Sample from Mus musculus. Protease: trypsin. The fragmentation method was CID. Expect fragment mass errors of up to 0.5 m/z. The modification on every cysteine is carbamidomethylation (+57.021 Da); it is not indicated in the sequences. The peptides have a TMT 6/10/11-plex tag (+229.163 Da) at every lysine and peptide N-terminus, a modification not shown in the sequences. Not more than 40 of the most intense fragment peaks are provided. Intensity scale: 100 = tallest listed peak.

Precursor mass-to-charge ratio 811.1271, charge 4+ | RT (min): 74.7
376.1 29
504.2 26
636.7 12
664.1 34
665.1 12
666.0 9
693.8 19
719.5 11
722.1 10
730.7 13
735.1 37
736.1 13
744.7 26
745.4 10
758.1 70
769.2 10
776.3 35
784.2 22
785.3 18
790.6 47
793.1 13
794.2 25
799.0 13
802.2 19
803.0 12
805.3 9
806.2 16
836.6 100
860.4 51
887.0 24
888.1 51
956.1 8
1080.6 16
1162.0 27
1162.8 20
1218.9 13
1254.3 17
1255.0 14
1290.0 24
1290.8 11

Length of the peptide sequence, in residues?
The peptide has 22 residues.

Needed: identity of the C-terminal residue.
Lysine [K].

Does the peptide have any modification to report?
No modifications to list.

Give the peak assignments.
y1 +K 376.1 | y2 +Q 504.2 | y3 +C 664.1 | y4 +A 735.1 | y5 +A 806.2 | b4 769.2 | b8^2+ 636.7 | b10^2+ +IE 758.1 | b12^2+ +VC 887.0 | b15^2+ +PEC 1080.6 | b16^2+ +Y 1162.0 | b17^2+ +L 1218.9 | b8-H2O or b18^2+ 1254.3 | y3 isotope 665.1 | y4 isotope 736.1

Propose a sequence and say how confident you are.
- ICEHEMNEIEVCPECYLAACQK: very high

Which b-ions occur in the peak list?
b4, b8, b10, b12, b15, b16 and b17.

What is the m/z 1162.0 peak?
m/z 1162.0 is due to b16^2+, that is, the first 16 residues (ICEHEMNEIEVCPECY), charge 2+.

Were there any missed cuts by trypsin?
Zero.

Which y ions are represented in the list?
y1, y2, y3, y4 and y5.